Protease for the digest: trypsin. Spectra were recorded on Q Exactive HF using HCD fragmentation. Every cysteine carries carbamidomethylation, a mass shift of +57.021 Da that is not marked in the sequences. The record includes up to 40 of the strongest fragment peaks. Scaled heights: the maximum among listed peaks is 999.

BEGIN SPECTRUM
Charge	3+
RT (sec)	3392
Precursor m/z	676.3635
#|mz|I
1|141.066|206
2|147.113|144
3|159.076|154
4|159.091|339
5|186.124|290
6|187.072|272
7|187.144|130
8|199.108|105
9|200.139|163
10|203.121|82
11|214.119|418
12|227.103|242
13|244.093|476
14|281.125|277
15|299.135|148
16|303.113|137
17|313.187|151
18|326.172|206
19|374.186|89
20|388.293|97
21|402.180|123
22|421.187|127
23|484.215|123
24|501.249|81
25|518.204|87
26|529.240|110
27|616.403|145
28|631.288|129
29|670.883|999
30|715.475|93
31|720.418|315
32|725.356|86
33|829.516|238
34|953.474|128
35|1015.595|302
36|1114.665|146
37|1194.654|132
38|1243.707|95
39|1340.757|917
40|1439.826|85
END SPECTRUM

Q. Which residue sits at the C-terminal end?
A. It is lysine (K).

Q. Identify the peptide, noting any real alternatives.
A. ADGMNVVPEVWNVLDKIK (0.99)

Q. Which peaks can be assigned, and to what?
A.
* 147.11 = y(1)+
* 159.08 = a(2)+
* 159.09 = imm. W
* 186.12 = int(NV-CO)
* 187.07 = b(2)+
* 199.11 = int(PE-CO)
* 214.12 = int(NV)
* 227.10 = int(PE)
* 244.09 = b(3)+
* 303.11 = int(GMN)
* 313.19 = int(NVV)
* 326.17 = int(VPE)
* 388.29 = y(3)+
* 402.18 = int(GMNV)
* 529.24 = int(EVWN)
* 616.40 = y(5)+
* 670.88 = y(11)++
* 715.48 = y(6)+
* 720.42 = y(12)++
* 829.52 = y(7)+
* 1015.60 = y(8)+
* 1114.67 = y(9)+
* 1243.71 = y(10)+
* 1340.76 = y(11)+
* 1439.83 = y(12)+

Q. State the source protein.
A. Glucose-6-phosphate isomerase, cytosolic (PGIC, P34795), residues 111 to 128 (not unique: other genes encoding it, 1).

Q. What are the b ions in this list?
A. b2 and b3.

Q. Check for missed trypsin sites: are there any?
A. The count is 1, after K16.